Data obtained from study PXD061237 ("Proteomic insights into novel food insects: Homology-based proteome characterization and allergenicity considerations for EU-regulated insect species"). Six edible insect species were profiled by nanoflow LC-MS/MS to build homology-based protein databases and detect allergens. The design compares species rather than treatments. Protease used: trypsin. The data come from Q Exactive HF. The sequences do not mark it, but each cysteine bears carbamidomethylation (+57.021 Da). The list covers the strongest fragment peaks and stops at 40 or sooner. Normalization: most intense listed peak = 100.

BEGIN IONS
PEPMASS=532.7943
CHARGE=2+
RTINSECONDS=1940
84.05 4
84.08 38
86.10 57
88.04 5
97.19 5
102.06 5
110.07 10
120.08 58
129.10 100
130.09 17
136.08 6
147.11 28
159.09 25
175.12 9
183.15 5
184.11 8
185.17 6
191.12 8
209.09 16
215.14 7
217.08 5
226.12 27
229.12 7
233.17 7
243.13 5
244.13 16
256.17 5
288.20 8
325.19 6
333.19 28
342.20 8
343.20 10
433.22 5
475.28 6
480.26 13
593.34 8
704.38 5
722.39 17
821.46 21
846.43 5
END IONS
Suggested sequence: DKVELFWK
Posterior probability: 99%
Mods: none
Molecular formula: C52H77N11O13
Calculated monoisotopic mass: 1063.5702 Da
Neutral mass: 1063.574 Da
Matched peaks:
147.11	y(1)
333.19	y(2)
480.26	y(3)
593.34	y(4)
722.39	y(5)
821.46	y(6)
475.28	y(7)^2
244.13	b(2)
343.20	b(3)
129.10	y(1)-H2O
130.09	y(1)-NH3
704.38	y(5)-H2O
226.12	b(2)-H2O
325.19	b(3)-H2O
88.04	a(1)
215.14	int EL-CO
229.12	int VE
243.13	int EL
342.20	int VEL
84.05	imm E-H2O
84.08	imm K-NH3
86.10	imm L/I
102.06	imm E
120.08	imm F
159.09	imm W